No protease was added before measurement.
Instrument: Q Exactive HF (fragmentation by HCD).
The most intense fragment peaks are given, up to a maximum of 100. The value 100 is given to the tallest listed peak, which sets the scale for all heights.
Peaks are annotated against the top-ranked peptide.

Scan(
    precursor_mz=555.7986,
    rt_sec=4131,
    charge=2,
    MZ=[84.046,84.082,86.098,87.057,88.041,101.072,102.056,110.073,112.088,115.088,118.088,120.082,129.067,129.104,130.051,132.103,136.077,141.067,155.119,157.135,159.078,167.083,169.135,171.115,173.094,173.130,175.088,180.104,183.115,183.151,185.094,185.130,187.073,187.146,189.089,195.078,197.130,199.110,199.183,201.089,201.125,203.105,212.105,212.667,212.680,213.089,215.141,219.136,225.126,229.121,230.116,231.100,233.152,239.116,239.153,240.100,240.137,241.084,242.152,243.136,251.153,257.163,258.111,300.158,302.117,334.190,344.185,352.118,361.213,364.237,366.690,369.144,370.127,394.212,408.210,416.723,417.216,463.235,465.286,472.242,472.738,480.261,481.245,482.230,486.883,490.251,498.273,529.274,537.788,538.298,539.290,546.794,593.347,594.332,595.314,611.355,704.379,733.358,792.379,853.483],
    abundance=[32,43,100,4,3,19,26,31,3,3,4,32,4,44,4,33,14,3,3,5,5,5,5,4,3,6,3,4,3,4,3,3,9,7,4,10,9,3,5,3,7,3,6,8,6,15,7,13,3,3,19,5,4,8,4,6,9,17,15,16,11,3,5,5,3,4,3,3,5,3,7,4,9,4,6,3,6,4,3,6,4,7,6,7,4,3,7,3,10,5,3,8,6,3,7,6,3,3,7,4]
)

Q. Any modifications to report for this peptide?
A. No, there is none to report.

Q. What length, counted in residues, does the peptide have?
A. The peptide is 9 residues long.

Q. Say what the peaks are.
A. 132.10 [y1+], 361.21 [y3+], 498.27 [y4+], 611.36 [y5+], 853.48 [y7+], 258.11 [b2+], 490.25 [b8++], 242.15 [y2-H2O+], 243.14 [y2-NH3+], 344.19 [y3-NH3+], 480.26 [y4-H2O+], 481.25 [y4-NH3+], 593.35 [y5-H2O+], 594.33 [y5-NH3+], 240.10 [b2-H2O+], 241.08 [b2-NH3+], 369.14 [b3-H2O+], 370.13 [b3-NH3+], 482.23 [b4-H2O+], 595.31 [b5-H2O+], 733.36 [b6-NH3+], 366.69 [b6-H2O++], 417.22 [b7-H2O++], 101.07 [a1+], 230.12 [a2+], 546.79 [prec-H2O++], 364.24 [int LLH], 465.29 [int LLHT], 84.05 [immonium E-H2O], 86.10 [immonium L/I], 102.06 [immonium E], 110.07 [immonium H]

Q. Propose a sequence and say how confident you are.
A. QEELLHTQL
Match confidence: 99%